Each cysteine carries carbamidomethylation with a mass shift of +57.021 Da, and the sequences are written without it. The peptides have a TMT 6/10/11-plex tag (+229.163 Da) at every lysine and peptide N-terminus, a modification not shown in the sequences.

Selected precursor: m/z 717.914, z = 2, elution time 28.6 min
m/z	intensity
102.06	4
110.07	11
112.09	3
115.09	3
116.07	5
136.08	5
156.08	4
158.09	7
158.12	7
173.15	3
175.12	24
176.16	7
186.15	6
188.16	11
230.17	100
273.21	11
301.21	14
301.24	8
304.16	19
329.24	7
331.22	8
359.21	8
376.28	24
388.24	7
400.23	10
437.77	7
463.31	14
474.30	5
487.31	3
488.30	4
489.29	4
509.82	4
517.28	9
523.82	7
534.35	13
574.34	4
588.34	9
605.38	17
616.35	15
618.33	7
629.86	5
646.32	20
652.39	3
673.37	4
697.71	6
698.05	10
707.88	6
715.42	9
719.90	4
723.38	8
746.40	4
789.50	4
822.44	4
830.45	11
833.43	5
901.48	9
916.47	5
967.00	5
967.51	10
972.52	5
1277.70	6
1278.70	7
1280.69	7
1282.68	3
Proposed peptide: ASEEAIAASK
Confidence: 0.99
Molecular formula: C56[13C]8H109N13[15N]2O21
Explained intensity: 46%
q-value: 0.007
Protein: Myomesin-1 (Myom1, Q62234)
Species: Mus musculus
Neutral mass: 1433.813 Da
Peptide ends: one end was not made by the enzyme
Order taken from the database: A5-I6
Annotated peaks:
| m/z | ion |
|---|---|
| 102.06 | Imm-E |
| 230.17 | intact tag |
| 273.21 | a1 |
| 301.21 | b1 |
| 376.28 | y1 |
| 388.24 | b2 |
| 463.31 | y2 |
| 489.29 | a3 |
| 517.28 | b3 |
| 534.35 | y3 |
| 605.38 | y4 |
| 618.33 | a4 |
| 646.32 | b4 |
| 789.50 | y6 |
| 830.45 | b6 |
| 901.48 | b7 |
| 972.52 | b8 |

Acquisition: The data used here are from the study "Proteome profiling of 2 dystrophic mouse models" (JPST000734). The biological material was derived from Mus musculus. Recorded for this sample: strain: C57BL/6 background; material: tibialis anterior muscle; health: mixed: healthy and Duchenne muscular dystrophy models; time: 80 weeks of age; multiplexed genotypes: wild type, mdx, mdx52 (3 mice each); fraction: IEF fraction 47. Digestion enzyme: trypsin. Run on Q Exactive, fragmented with HCD.